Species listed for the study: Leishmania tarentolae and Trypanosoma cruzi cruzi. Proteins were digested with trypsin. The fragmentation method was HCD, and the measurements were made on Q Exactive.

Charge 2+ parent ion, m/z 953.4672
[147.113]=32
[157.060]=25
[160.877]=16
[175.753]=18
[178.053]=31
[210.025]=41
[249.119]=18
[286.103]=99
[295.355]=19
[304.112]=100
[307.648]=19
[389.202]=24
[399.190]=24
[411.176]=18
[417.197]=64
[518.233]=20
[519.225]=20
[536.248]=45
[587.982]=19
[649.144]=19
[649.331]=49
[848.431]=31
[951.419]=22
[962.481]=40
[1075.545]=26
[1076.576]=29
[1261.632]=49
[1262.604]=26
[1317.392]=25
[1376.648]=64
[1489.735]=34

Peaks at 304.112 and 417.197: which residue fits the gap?
Between the peaks lies a gap of 113.085, matching leucine or isoleucine (L/I), for which the residue mass is 113.084.

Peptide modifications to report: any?
Yes (carbamidomethylation on C15).

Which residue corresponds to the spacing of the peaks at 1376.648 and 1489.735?
Taking the difference yields 113.087, in agreement with leucine or isoleucine (L/I), residue mass 113.084.

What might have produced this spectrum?
1. SSELLDGELNAQLQC[Carbamidomethyl]TK (very high)

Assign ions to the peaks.
147.11 (y1+) | 157.06 (b2-H2O+) | 286.10 (b3-H2O+) | 304.11 (b3+) | 389.20 (a4+) | 399.19 (b4-H2O+) | 417.20 (b4+) | 518.23 (y4-H2O+) | 519.23 (y4-NH3+) | 536.25 (y4+) | 649.33 (y5+) | 848.43 (y7+) | 962.48 (y8+) | 1075.55 (y9+) | 1261.63 (y11+) | 1376.65 (y12+) | 1489.74 (y13+)